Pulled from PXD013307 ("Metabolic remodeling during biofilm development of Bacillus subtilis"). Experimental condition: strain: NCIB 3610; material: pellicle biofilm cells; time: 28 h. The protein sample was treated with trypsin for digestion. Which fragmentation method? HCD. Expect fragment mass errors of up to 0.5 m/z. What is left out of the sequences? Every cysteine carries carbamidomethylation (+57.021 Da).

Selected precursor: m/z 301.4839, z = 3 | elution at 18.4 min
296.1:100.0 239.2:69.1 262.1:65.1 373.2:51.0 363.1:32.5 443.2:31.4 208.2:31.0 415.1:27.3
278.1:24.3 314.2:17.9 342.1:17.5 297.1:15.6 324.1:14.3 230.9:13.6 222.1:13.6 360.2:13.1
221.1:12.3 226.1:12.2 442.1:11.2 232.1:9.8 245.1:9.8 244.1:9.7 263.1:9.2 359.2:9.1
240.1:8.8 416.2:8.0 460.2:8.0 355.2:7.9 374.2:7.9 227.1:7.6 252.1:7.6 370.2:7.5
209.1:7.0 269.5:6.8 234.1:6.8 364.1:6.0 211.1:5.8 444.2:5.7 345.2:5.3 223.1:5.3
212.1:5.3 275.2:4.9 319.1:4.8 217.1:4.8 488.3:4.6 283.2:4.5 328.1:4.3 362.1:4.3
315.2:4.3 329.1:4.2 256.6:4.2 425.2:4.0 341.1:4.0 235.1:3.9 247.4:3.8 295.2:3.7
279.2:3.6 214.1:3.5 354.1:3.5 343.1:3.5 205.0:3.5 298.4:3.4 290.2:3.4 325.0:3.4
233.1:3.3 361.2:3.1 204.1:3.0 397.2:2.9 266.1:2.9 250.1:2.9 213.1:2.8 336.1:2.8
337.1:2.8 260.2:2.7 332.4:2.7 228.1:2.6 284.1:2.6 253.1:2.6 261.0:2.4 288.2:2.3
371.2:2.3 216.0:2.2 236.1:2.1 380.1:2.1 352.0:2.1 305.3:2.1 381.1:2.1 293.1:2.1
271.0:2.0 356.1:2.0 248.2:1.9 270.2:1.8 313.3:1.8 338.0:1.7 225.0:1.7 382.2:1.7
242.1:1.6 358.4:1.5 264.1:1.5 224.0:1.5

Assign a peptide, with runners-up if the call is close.
THGFPTDK
Estimated probability: 90%

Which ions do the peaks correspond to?
230.9 y4++, 239.2 b2, 245.1 y2-NH3, 262.1 y2, 278.1 b3-H2O, 296.1 b3, 363.1 y3, 364.1 y3 M+1, 443.2 b4, 444.2 b4 M+1, 460.2 y4

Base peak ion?
At m/z 296.1 the ion is b3, which denotes the first 3 residues (THG), charge 1+.

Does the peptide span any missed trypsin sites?
None present.

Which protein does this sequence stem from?
5-methyltetrahydropteroyltriglutamate--homocysteine methyltransferase (metE, P80877), residues 275 to 282.